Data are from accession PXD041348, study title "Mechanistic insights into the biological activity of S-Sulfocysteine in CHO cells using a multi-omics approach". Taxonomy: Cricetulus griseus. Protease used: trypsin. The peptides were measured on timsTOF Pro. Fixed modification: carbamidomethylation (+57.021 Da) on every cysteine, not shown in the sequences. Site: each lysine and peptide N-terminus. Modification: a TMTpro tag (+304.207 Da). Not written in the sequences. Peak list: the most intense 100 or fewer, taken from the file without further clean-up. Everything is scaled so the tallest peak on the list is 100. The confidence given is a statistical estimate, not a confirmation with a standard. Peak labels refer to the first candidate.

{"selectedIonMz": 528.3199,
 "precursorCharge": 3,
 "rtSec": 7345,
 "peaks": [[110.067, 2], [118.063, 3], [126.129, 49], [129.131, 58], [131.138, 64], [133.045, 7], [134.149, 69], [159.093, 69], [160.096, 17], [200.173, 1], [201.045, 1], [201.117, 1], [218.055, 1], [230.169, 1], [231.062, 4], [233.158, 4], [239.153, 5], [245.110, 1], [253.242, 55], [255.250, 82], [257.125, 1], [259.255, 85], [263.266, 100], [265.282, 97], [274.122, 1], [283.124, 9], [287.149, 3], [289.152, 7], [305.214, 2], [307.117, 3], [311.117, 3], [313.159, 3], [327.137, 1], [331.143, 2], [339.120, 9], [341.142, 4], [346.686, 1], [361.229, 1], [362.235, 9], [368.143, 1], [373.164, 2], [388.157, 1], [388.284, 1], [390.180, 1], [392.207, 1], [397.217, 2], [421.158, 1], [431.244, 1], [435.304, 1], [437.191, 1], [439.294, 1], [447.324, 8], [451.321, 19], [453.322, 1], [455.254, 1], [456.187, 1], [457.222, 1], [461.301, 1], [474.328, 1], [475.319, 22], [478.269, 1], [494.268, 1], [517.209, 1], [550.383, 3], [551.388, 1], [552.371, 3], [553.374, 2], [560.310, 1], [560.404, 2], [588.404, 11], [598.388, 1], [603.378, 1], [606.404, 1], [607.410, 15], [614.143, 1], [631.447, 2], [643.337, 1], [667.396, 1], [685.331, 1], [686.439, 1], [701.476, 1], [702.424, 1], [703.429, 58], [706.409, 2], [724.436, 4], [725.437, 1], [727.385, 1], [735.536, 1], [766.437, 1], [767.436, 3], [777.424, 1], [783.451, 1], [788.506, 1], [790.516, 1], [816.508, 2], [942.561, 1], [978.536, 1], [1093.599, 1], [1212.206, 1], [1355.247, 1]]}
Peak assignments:
mz,ion
451.32,y1
550.38,y2
607.41,y3
767.44,y4
362.24,b1
475.32,b2
588.40,b3
703.43,b4
816.51,b5
978.54,y6-NH3
447.32,a2
560.40,a3
331.14,int(ICG)
305.21,whole tag
126.13,reporter ion
129.13,reporter ion
131.14,reporter ion
134.15,reporter ion
551.39,y2+i
Potential peptides:
1. GLLDICGVK | 99%
Modified residues: only the fixed ones | Formula: C58[13C]14H125N13[15N]4O19S | Calculated monoisotopic mass: 1581.9409 Da | Precursor mass error: -1.9 ppm | Cleavages seen: 8 of 8 | Cleavage: one end was not made by the enzyme